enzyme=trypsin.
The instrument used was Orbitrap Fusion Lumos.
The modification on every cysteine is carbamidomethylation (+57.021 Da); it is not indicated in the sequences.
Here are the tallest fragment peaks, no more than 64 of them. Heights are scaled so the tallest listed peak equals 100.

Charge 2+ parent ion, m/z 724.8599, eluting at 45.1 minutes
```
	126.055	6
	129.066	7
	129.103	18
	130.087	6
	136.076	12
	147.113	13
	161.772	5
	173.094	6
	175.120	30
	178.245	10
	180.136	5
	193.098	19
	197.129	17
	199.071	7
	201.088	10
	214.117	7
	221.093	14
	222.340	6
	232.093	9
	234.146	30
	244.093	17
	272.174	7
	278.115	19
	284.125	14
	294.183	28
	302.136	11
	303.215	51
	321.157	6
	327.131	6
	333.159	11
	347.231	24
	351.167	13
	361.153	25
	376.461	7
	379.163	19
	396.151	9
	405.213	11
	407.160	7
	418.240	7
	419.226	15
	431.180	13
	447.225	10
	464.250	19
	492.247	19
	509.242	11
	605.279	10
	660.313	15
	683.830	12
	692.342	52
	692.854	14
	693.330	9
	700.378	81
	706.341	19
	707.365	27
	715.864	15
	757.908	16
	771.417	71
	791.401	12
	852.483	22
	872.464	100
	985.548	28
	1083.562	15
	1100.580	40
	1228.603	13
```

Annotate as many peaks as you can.
129.07 (int. GA); 136.08 (immonium Y); 173.09 (int. TA); 175.12 (y1); 193.10 (a2); 221.09 (b2); 244.09 (int. GAD); 278.12 (b3); 303.22 (y2); 407.16 (int. YGAD); 418.24 (y3); 700.38 (y6); 715.86 (prec-18^2+); 771.42 (y7); 872.46 (y8); 985.55 (y9); 1100.58 (y10)

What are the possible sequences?
GYGADLTAPNADKR
Certainty: secure

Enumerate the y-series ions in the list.
y1, y2, y3, y6, y7, y8, y9 and y10.

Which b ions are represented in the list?
b2 and b3.